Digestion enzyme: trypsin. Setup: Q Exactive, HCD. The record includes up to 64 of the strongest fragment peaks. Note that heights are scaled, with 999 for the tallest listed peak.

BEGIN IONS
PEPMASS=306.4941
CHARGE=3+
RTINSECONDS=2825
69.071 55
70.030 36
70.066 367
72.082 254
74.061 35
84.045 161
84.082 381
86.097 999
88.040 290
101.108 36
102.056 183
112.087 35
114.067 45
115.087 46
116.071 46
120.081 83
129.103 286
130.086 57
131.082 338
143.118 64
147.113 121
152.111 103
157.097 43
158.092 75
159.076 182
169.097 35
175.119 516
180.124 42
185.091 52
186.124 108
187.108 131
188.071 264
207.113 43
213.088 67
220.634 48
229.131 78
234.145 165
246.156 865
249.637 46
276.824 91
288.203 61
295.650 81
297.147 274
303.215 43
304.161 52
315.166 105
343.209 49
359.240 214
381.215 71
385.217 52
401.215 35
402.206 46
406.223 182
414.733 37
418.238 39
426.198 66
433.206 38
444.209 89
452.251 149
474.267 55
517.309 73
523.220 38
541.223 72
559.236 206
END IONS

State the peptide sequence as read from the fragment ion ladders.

For the precursor at m/z 306.4941 in charge state 3+, the neutral mass is 916.460 Da.

The y series goes from the C-terminus, and its starting value is water plus a proton (19.018):
y1 175.119: +156.101 = R
y2 246.156: +71.037 = A
y3 359.240: +113.084 = L/I
y4 474.267: +115.027 = D
MH+ exceeds the last y ion by 443.20, corresponding to residues not identified by this step

b ladder as read from the N-terminus, with a proton (1.007) as the base:
b2 186.124: +185.117 = a gap that may be G + K (this step gives no order)
b3 315.166: +129.042 = E
b4 444.209: +129.043 = E
b5 559.236: +115.027 = D
The whole peptide (MH+ - H2O) lies 340.22 above the last b ion, matching residues not identified by this step

Sequence with mass gaps: <185.117>EEDLAR. L is written for L/I.

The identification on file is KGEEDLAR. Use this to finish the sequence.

185.117: KG, 185.116 by calculation
The peptide's calculated mass is 916.461 Da.

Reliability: very strong
Labelled peaks:
y1 175.119
y2 246.156
y3 359.240
y3 2+ 180.124
y4 474.267
b2 186.124
b3 315.166
b4 444.209
b5 559.236
y1-NH3 158.092
y2-NH3 229.131
b2-NH3 169.097
b4-H2O 426.198
b5-H2O 541.223
a1 101.108
Imm-E-H2O 84.045
Imm-K-NH3 84.082
Imm-L/I 86.097
Imm-D 88.040
Imm-E 102.056
Imm-R-NH3 112.087